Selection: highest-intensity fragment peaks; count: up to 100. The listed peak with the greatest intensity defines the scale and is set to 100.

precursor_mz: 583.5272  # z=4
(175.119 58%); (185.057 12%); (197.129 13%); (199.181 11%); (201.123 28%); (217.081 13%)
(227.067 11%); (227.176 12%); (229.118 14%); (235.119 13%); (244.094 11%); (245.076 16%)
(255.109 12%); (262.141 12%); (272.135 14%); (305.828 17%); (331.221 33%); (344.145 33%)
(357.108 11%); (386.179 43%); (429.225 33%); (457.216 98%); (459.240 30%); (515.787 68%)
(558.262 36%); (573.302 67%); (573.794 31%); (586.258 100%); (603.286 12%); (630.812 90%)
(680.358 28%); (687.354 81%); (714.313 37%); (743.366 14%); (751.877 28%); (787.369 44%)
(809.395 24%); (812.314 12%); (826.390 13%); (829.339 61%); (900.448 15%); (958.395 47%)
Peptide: DRNAEQDELDDILSEQERR (99%)
Modifications: none | Formula: C92H151N31O40 | Backbone bonds with an ion: 13 of 18 | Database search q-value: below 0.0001 | Protein's organism: Toxoplasma gondii
Interpreted peaks:
m/z 175.119: y1
m/z 199.181: internal IL-CO
m/z 201.123: internal LS
m/z 217.081: internal SE
m/z 227.067: internal DE-H2O
m/z 227.176: internal IL
m/z 229.118: internal LD
m/z 244.094: internal QD
m/z 245.076: internal DE
m/z 255.109: b2-NH3
m/z 272.135: b2
m/z 331.221: y2
m/z 344.145: internal LDD
m/z 386.179: b3
m/z 457.216: b4
m/z 459.240: y7(2+)
m/z 515.787: y8(2+)
m/z 558.262: a5
m/z 573.302: y9(2+)
m/z 586.258: b5
m/z 630.812: y10(2+)
m/z 687.354: y11(2+)
m/z 714.313: b6
m/z 743.366: y12-NH3(2+)
m/z 751.877: y12(2+)
m/z 787.369: y6-NH3
m/z 809.395: y13(2+)
m/z 812.314: b7-NH3
m/z 829.339: b7
m/z 900.448: y7-NH3
m/z 958.395: b8

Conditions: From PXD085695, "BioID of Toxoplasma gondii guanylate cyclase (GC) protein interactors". Taxonomy: Toxoplasma gondii RH. Tachyzoites grown in HFF with 160 µM biotin for 18 h, lysed in RIPA; streptavidin magnetic bead capture, stringent washes, on-bead trypsin digestion; nanoLC-MS/MS on CSH C18 (2 h gradient), Q Exactive HF. The protease here was trypsin.